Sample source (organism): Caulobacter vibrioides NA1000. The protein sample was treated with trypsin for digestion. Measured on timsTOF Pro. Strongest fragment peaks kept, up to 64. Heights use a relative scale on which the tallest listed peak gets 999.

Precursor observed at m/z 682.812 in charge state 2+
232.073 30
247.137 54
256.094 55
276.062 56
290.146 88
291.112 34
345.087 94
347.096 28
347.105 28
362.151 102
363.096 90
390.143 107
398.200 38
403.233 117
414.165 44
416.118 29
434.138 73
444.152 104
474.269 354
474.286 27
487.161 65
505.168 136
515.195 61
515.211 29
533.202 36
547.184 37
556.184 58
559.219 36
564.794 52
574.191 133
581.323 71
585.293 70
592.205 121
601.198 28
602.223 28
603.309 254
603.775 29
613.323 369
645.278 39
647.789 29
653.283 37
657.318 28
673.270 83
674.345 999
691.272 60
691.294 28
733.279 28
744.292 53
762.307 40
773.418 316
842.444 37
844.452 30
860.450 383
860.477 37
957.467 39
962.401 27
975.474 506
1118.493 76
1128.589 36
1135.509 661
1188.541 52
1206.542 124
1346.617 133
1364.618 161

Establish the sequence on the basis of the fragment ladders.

With a charge of 2+, the precursor at m/z 682.812 amounts to 1363.609 Da as a neutral molecule.

Stepping through the y ions from the C-terminus, beginning from water plus a proton (19.018):
y2 290.146: +271.128 = a gap consistent with D + R
y3 403.233: +113.087 = L/I
y4 474.269: +71.036 = A
y5 603.309: +129.040 = E
y6 674.345: +71.036 = A
y7 773.418: +99.073 = V
y8 860.450: +87.032 = S
y9 975.474: +115.024 = D
y10 1135.509: +160.035 = C(+57.02)
y11 1206.542: +71.033 = A
From the final y ion to the whole peptide (MH+): 158.07 = a gap consistent with A + S, or G + T

b ladder as read from the N-terminus, with a proton (1.007) as the base:
b(n) 390.143: +389.136 = a gap of unknown composition
b(n) 505.168: +115.025 = D
b(n) 592.205: +87.037 = S
b(n) 691.272: +99.067 = V
b(n) 762.307: +71.035 = A
b(n) 962.401: +200.094 = a gap consistent with A + E
Gap from the last b ion to MH+ - H2O: 384.21 = a gap of unknown composition

So far the sequence reads <gap 158.07>AC(cam)DSVAEAL<gap 271.128>, with masses in place of the unread parts. Each L may be isoleucine.

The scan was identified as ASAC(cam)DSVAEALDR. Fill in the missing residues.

- AS: calculated 158.069, observed 158.07
- DR: calculated 271.128, observed 271.128
Total: 1363.604 Da calculated, 1363.609 Da from the precursor.

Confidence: 0.99
Matched peaks: 290.146 [y2]; 403.233 [y3]; 474.269 [y4]; 603.309 [y5]; 674.345 [y6]; 773.418 [y7]; 860.450 [y8]; 975.474 [y9]; 1135.509 [y10]; 1206.542 [y11]; 603.775 [y11^2]; 390.143 [b4]; 505.168 [b5]; 592.205 [b6]; 691.272 [b7]; 762.307 [b8]; 962.401 [b10]; 585.293 [y5-H2O]; 657.318 [y6-NH3]; 842.444 [y8-H2O]; 957.467 [y9-H2O]; 1118.493 [y10-NH3]; 1188.541 [y11-H2O]; 487.161 [b5-H2O]; 574.191 [b6-H2O]; 673.270 [b7-H2O]; 744.292 [b8-H2O]; 362.151 [a4]; 1364.618 [p]; 232.073 [internal AC(cam)]; 345.087 [internal C(cam)DS-H2O]; 363.096 [internal C(cam)DS]